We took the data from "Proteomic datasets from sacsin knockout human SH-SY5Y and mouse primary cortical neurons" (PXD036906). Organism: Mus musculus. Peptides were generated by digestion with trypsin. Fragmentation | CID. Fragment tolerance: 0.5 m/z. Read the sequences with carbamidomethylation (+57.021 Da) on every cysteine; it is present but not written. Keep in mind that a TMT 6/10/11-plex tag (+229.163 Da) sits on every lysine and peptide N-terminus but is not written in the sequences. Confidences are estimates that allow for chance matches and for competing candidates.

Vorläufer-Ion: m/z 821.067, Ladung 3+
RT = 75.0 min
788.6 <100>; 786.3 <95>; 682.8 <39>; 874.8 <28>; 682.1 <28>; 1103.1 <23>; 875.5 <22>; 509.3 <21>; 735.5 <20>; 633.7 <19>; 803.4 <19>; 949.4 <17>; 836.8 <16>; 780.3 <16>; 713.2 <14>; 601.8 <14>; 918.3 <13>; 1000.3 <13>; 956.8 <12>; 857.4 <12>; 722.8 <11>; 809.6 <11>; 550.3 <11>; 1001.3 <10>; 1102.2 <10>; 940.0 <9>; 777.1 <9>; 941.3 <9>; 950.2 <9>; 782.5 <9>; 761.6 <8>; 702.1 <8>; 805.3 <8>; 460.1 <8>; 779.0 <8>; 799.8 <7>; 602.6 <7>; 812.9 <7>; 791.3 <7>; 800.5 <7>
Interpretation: TISASTQVQGGDFNLYEN(deam)MR
Reliability: favoured
Other contenders: TISASTQVQGGDFN(deam)LYENMR - outside chance
These differ only in where the modification sits.
Measured neutral mass: 2460.179 Da
Labelled peaks, assuming the first: 550.3 (y4), 601.8 (b10(2+) or y9(2+)), 713.2 (y5), 722.8 (y12(2+)), 761.6 (b13(2+)), 836.8 (y14(2+)), 874.8 (b15(2+)), 918.3 (b7), 956.8 (b16(2+) or y17-H2O(2+))